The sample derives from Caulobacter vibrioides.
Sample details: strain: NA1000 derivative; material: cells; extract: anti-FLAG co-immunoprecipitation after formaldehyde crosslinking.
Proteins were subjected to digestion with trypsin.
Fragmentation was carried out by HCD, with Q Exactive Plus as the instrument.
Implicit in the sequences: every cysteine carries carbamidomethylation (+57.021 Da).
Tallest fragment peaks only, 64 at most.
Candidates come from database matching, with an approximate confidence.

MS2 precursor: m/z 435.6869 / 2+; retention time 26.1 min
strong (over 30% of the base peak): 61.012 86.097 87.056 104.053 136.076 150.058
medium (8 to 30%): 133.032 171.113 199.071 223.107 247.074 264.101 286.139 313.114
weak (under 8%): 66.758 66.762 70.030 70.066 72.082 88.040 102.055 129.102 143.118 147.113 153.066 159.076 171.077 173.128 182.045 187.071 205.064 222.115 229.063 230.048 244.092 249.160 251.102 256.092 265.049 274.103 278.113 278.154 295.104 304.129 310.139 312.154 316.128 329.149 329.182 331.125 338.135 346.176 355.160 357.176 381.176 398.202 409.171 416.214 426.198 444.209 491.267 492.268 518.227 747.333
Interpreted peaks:
- y1 +M, 150.06
- y2 +N, 264.10
- b2 +LG, 171.11
- b3 +D, 286.14
- b4 +A, 357.18
- b5 +S, 444.21
- y2-NH3, 247.07
- b5-H2O, 426.20
- a2, 143.12
- a4, 329.18
- a5, 416.21
- internal AS, 159.08
- internal DA, 187.07
- internal SY-CO, 223.11
- internal GDA, 244.09
- internal SY, 251.10
- internal DAS-H2O, 256.09
- internal DAS, 274.10
- internal YN, 278.11
- internal GDAS, 331.13
- imm. L/I, 86.10
- imm. N, 87.06
- imm. D, 88.04
- imm. M, 104.05
- imm. Y, 136.08
Candidate sequences:
1) LGDASYNM, firm
PTMs: none
Calculated mass: 869.3589 Da
Backbone bonds with an ion: 6 of 7
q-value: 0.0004
Protein match: Soluble lytic murein transglycosylase SdpA (sdpA, A0A0H3C7P1)
Position in protein: 579-586
Protein's organism: Caulobacter vibrioides
Order taken from the database: L1-G2